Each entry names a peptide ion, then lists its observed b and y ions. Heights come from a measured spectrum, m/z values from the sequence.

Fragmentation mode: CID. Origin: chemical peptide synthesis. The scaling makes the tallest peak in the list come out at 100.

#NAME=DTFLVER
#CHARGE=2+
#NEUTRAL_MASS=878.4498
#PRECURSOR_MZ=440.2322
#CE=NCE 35
175.119 (rel. 5) [y1];
217.082 (rel. 36) [b2];
304.162 (rel. 31) [y2];
332.195 (rel. 24) [y5 2+];
364.150 (rel. 23) [b3];
382.719 (rel. 2) [y6 2+];
403.230 (rel. 82) [y3];
477.234 (rel. 34) [b4];
516.314 (rel. 74) [y4];
576.303 (rel. 17) [b5];
663.382 (rel. 100) [y5];
705.345 (rel. 5) [b6]

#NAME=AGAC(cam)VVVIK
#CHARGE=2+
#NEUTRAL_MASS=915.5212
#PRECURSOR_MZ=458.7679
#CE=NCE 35
147.113 (rel. 15) [y1];
200.103 (rel. 14) [b3];
260.197 (rel. 34) [y2];
359.265 (rel. 56) [y3];
360.134 (rel. 24) [b4];
394.739 (rel. 100) [y7 2+];
423.249 (rel. 33) [y8 2+];
557.402 (rel. 50) [y5];
558.270 (rel. 31) [b6];
657.339 (rel. 29) [b7];
717.433 (rel. 71) [y6];
770.423 (rel. 42) [b8];
788.470 (rel. 23) [y7];
845.491 (rel. 11) [y8]

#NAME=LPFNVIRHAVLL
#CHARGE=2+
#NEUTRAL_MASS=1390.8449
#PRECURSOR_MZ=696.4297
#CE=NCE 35
245.186 (rel. 2) [y2];
358.213 (rel. 3) [b3];
411.271 (rel. 1) [y7 2+];
420.758 (rel. 1) [b7 2+];
472.255 (rel. 2) [b4];
489.288 (rel. 4) [b8 2+];
517.827 (rel. 10) [y9 2+];
524.806 (rel. 24) [b9 2+];
552.350 (rel. 4) [y5];
571.324 (rel. 4) [b5];
574.340 (rel. 100) [b10 2+];
591.361 (rel. 5) [y10 2+];
630.882 (rel. 73) [b11 2+];
639.888 (rel. 17) [y11 2+];
684.408 (rel. 5) [b6];
708.452 (rel. 5) [y6];
821.536 (rel. 8) [y7];
840.509 (rel. 8) [b7];
920.604 (rel. 7) [y8];
977.568 (rel. 3) [b8];
1034.647 (rel. 8) [y9];
1048.605 (rel. 3) [b9];
1147.673 (rel. 3) [b10];
1181.715 (rel. 2) [y10]

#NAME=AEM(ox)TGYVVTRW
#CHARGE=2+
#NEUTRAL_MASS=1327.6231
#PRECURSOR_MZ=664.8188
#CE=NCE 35
201.087 (rel. 1) [b2];
205.097 (rel. 10) [y1];
348.122 (rel. 6) [b3];
361.198 (rel. 22) [y2];
449.170 (rel. 9) [b4];
462.246 (rel. 59) [y3];
506.192 (rel. 9) [b5];
561.314 (rel. 69) [y4];
562.774 (rel. 100) [b10 2+];
564.779 (rel. 32) [y9 2+];
629.300 (rel. 6) [y10 2+];
660.383 (rel. 12) [y5];
669.255 (rel. 1) [b6];
768.323 (rel. 29) [b7];
823.446 (rel. 25) [y6];
867.392 (rel. 29) [b8];
880.468 (rel. 24) [y7];
968.439 (rel. 11) [b9];
981.515 (rel. 23) [y8];
1124.541 (rel. 44) [b10];
1128.551 (rel. 7) [y9]

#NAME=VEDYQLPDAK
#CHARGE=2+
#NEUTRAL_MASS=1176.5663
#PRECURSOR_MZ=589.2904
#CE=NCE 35
218.150 (rel. 11) [y2];
229.118 (rel. 24) [b2];
333.177 (rel. 4) [y3];
344.145 (rel. 15) [b3];
430.230 (rel. 98) [y4];
507.209 (rel. 9) [b4];
539.756 (rel. 4) [y9 2+];
543.314 (rel. 41) [y5];
635.267 (rel. 19) [b5];
671.372 (rel. 28) [y6];
748.351 (rel. 63) [b6];
834.436 (rel. 20) [y7];
949.463 (rel. 100) [y8];
960.431 (rel. 11) [b8];
1031.468 (rel. 6) [b9];
1078.505 (rel. 7) [y9]

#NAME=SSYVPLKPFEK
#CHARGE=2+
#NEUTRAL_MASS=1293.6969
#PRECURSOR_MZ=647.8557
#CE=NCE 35
338.135 (rel. 17) [b3];
429.758 (rel. 15) [y7 2+];
437.203 (rel. 7) [b4];
479.292 (rel. 8) [y8 2+];
520.277 (rel. 13) [y4];
560.824 (rel. 6) [y9 2+];
604.340 (rel. 2) [y10 2+];
761.456 (rel. 3) [y6];
858.508 (rel. 100) [y7];
957.577 (rel. 6) [y8];
1148.599 (rel. 2) [b10]

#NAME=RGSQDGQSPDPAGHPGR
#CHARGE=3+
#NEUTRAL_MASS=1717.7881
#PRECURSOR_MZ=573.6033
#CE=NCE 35
175.119 (rel. 1) [y1];
233.630 (rel. 1) [y4 2+];
262.140 (rel. 2) [y5 2+];
297.659 (rel. 3) [y6 2+];
301.162 (rel. 2) [b3];
329.193 (rel. 26) [y3];
346.185 (rel. 100) [y7 2+];
403.699 (rel. 2) [y8 2+];
408.683 (rel. 11) [b8 2+];
429.220 (rel. 4) [b4];
452.225 (rel. 32) [y9 2+];
457.210 (rel. 4) [b9 2+];
466.252 (rel. 12) [y4];
495.741 (rel. 12) [y10 2+];
514.723 (rel. 3) [b10 2+];
523.274 (rel. 22) [y5];
544.247 (rel. 12) [b5];
563.250 (rel. 4) [b11 2+];
588.281 (rel. 6) [y12 2+];
594.311 (rel. 9) [y6];
598.768 (rel. 2) [b12 2+];
601.269 (rel. 4) [b6];
627.279 (rel. 1) [b13 2+];
691.363 (rel. 34) [y7];
695.808 (rel. 22) [b14 2+];
729.327 (rel. 19) [b7];
806.390 (rel. 5) [y8];
816.359 (rel. 35) [b8];
903.443 (rel. 17) [y9];
990.475 (rel. 3) [y10];
1028.439 (rel. 39) [b10];
1196.529 (rel. 1) [b12];
1253.551 (rel. 2) [b13]

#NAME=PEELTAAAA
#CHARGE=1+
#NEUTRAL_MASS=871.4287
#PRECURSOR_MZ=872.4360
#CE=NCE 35
356.145 (rel. 11) [b3];
469.229 (rel. 20) [b4];
517.298 (rel. 1) [y6];
570.277 (rel. 9) [b5];
641.314 (rel. 27) [b6];
646.341 (rel. 2) [y7];
712.351 (rel. 73) [b7];
783.388 (rel. 100) [b8]

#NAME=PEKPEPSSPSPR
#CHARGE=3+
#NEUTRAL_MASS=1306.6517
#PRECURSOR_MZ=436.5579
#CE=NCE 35
175.119 (rel. 3) [y1];
227.103 (rel. 18) [b2];
228.632 (rel. 35) [y4 2+];
272.172 (rel. 19) [y2];
291.150 (rel. 3) [b5 2+];
339.676 (rel. 27) [b6 2+];
355.198 (rel. 10) [b3];
359.204 (rel. 32) [y3];
364.190 (rel. 34) [y7 2+];
383.193 (rel. 38) [b7 2+];
426.709 (rel. 68) [b8 2+];
428.712 (rel. 3) [y8 2+];
452.250 (rel. 3) [b4];
456.257 (rel. 100) [y4];
477.238 (rel. 5) [y9 2+];
518.751 (rel. 3) [b10 2+];
541.285 (rel. 24) [y10 2+];
543.289 (rel. 42) [y5];
567.277 (rel. 3) [b11 2+];
581.293 (rel. 23) [b5];
605.807 (rel. 24) [y11 2+];
630.321 (rel. 15) [y6];
727.373 (rel. 11) [y7];
765.378 (rel. 6) [b7];
852.410 (rel. 9) [b8];
953.469 (rel. 1) [y9]

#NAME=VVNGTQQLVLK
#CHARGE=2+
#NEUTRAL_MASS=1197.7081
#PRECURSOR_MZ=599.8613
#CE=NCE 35
199.144 (rel. 9) [b2];
260.197 (rel. 14) [y2];
313.187 (rel. 8) [b3];
359.265 (rel. 12) [y3];
370.208 (rel. 2) [b4];
443.771 (rel. 2) [y8 2+];
471.256 (rel. 5) [b5];
472.349 (rel. 8) [y4];
500.793 (rel. 100) [y9 2+];
550.327 (rel. 10) [y10 2+];
727.373 (rel. 2) [b7];
728.466 (rel. 15) [y6];
829.514 (rel. 9) [y7];
840.457 (rel. 8) [b8];
886.536 (rel. 29) [y8];
939.526 (rel. 20) [b9];
1000.579 (rel. 62) [y9];
1052.610 (rel. 14) [b10]